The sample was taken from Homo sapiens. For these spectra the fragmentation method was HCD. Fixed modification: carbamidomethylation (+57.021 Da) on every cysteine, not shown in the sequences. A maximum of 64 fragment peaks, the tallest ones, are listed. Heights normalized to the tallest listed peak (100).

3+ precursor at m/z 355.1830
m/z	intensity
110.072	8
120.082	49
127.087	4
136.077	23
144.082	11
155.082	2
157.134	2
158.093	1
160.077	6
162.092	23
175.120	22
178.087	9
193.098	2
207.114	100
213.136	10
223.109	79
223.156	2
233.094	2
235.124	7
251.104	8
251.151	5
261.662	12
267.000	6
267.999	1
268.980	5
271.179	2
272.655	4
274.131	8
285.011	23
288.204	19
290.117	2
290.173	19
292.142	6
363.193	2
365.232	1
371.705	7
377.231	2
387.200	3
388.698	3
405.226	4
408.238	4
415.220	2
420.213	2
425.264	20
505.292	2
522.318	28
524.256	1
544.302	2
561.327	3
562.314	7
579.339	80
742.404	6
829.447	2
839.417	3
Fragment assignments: 207.114 [a2+], 579.339 [y5+], 223.109 [int(SY-CO)], 120.082 [imm(F)], 522.318 [y4+], 136.077 [imm(Y)], 175.120 [y1+], 425.264 [y3+], 288.204 [y2+], 290.173 [y5++], 261.662 [y4++], 213.136 [y3++], 110.072 [imm(H)], 251.104 [int(SY)], 562.314 [y5-NH3+], 371.705 [y6++], 742.404 [y6+], 292.142 [int(GPH)], 251.151 [int(HL)], 405.226 [int(GPHL)], 408.238 [y3-NH3+], 127.087 [int(GP-CO)], 415.220 [y7++], 223.156 [int(HL-CO)], 155.082 [int(GP)], 271.179 [y2-NH3+], 505.292 [y4-NH3+], 233.094 [int(SY-H2O)], 363.193 [y6-NH3++], 158.093 [y1-NH3+]
Top hit: SFSYGPHLR
Probability: 99%
Mods: none | Chemical formula: C49H70N14O13 | Taxon: Homo sapiens